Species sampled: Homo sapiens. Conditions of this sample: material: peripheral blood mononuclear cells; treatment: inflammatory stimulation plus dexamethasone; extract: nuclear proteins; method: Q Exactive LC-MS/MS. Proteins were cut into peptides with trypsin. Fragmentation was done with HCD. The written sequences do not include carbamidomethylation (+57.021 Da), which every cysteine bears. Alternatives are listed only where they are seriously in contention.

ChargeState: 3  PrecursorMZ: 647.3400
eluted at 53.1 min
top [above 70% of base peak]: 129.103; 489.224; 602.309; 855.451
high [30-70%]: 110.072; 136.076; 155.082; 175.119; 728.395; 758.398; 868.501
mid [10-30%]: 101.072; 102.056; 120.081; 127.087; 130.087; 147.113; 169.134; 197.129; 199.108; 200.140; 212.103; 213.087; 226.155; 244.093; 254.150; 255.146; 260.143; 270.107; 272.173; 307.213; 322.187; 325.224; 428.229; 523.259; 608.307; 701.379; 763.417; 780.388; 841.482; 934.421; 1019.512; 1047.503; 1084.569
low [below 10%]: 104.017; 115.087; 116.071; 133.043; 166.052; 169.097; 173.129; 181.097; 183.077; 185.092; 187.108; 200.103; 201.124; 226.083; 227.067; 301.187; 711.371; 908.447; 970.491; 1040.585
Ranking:
  KPVSTTNLQDPGVLGCPR at M+1, highly likely, 90%
PTMs: only the fixed ones; Monoisotopic mass: 1937.9993 Da; Source protein: Nuclear pore complex protein Nup205 (NUP205, Q92621); Position in protein: 1013-1030; Taxon: Homo sapiens
Matched peaks:
ion	m/z
immonium Q	101.072
int. PG-CO	127.087
immonium C(cam)	133.043
int. PG	155.082
int. VS-H2O	169.097
int. PV-CO	169.134
y1	175.119
int. DP-CO	185.092
int. VS	187.108
int. PV	197.129
int. DP	213.087
b2	226.155
int. QD	244.093
int. PGV	254.150
y2-NH3	255.146
int. DPG	270.107
y2	272.173
b3-H2O	307.213
b3	325.224
y8^2	428.229
y4	489.224
y5	602.309
y6	701.379
b7-NH3	711.371
b7	728.395
y7	758.398
b8	841.482
y8	855.451
b10	1084.569